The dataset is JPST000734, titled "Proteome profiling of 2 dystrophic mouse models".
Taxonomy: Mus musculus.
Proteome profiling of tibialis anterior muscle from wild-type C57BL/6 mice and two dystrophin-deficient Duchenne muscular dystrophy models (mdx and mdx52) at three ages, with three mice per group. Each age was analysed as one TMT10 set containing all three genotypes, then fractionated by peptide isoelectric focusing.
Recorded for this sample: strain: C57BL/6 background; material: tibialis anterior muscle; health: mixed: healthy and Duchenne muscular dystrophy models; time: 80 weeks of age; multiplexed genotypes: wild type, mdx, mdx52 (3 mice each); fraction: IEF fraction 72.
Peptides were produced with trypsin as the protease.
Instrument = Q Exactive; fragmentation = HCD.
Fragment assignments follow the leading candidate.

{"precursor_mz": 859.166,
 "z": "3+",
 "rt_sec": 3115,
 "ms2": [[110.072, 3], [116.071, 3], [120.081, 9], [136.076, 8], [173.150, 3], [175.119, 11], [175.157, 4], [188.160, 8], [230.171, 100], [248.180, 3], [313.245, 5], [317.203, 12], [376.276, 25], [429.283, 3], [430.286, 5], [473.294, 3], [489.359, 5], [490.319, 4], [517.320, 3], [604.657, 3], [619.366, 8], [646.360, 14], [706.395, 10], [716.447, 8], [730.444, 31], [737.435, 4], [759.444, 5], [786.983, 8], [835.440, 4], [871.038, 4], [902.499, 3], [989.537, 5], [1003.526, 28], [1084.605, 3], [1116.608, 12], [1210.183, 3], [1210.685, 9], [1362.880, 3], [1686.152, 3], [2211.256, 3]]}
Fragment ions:
230.171,cleaved tag
317.203,b1
376.276,y1
430.286,b2
517.320,b3
619.366,y3
646.360,b4
706.395,y4
730.444,b9 2+
737.435,y9 2+
759.444,b5
786.983,b10 2+
835.440,y5
871.038,b12 2+
902.499,b6
989.537,b7
1003.526,y7
1084.605,b8-H2O
1116.608,y8
Sequence: (tmt)-SLSELE(me)SLK(tmt)LPAESNEK(tmt) (very likely)
Formula: C105[13C]12H198N23[15N]3O37
Protein match: Oxysterol-binding protein 1 (Osbp, Q3B7Z2)
Protein's organism: Mus musculus
Precursor neutral mass: 2574.476 Da
Stretches of unproven order: P11-A12, N15-E16